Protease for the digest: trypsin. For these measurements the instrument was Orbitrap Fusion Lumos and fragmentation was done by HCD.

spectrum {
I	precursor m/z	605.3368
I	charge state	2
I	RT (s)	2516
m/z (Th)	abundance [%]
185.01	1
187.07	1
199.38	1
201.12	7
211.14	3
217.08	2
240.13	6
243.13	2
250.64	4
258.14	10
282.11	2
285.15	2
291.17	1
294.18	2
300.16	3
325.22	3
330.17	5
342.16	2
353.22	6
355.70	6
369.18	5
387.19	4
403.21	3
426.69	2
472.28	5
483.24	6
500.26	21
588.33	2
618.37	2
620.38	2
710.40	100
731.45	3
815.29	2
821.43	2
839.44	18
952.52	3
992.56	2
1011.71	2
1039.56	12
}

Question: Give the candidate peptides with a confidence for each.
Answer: GISLEPLPPMR
Estimated confidence: very high
Other contenders: none close

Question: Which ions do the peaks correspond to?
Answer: int(IS) (201.12), int(PL) (211.14), b3-18 (240.13), int(LE) (243.13), b3 (258.14), int(SLE) (330.17), b4-18 (353.22), y6^2 (355.70), y3 (403.21), a5 (472.28), y4-17 (483.24), b5 (500.26), b7 (710.40), y7-18 (821.43), y7 (839.44), y8 (952.52), y9 (1039.56)

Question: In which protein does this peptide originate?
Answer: Hypercellular protein hypA-like protein (CTHT_0028180, G0S7H7, Chaetomium thermophilum), residues 754 to 764.